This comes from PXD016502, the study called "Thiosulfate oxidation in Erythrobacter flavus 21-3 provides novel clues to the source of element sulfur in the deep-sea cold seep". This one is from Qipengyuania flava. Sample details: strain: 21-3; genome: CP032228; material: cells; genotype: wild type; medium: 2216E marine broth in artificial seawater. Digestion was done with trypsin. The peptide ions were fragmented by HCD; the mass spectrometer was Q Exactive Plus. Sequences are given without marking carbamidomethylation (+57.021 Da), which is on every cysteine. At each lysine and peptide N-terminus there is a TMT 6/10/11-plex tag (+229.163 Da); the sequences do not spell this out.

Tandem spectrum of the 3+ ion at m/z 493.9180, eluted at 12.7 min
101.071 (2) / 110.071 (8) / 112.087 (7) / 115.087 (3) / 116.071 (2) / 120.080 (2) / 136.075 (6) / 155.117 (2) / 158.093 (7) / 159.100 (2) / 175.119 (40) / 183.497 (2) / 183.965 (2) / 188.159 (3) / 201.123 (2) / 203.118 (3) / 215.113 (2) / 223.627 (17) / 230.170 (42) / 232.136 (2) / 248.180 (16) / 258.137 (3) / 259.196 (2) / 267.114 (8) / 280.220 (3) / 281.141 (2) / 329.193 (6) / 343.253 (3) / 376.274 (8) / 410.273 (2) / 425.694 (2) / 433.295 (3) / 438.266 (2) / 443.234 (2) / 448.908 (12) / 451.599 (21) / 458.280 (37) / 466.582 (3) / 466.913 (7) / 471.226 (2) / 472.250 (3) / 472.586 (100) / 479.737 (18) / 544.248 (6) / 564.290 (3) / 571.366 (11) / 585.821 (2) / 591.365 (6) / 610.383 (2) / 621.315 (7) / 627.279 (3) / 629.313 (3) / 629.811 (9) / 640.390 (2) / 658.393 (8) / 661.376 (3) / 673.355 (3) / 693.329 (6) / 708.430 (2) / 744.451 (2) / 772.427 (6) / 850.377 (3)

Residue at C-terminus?
The residue is arginine (R).

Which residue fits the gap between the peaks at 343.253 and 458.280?
The spacing comes out at 115.027. That corresponds to aspartate (D), residue mass 115.027.

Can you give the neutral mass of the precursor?
By the relation M = (m/z − 1.00728) × 3, M is 1478.732 Da.

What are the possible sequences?
* LDLSNM[+15.9949]DRDR (99%)

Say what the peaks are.
112.087 → imm(R-NH3)
158.093 → y1-NH3+
175.119 → y1+
215.113 → y3-NH3++
223.627 → y3++
230.170 → intact tag
281.141 → y4++
343.253 → b1+
458.280 → b2+
472.586 → p-CH4SO+++
544.248 → y4-NH3+
571.366 → b3+
640.390 → b4-H2O+
658.393 → b4+
772.427 → b5+

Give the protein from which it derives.
DUF4230 domain-containing protein (EKJ_09310, A0A3T1CGG9), residues 111 to 120; the same sequence is also encoded elsewhere (other genes: 1).

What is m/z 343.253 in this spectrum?
Ion b1+ is the peak at m/z 343.253: the first residue (L), charge 1+.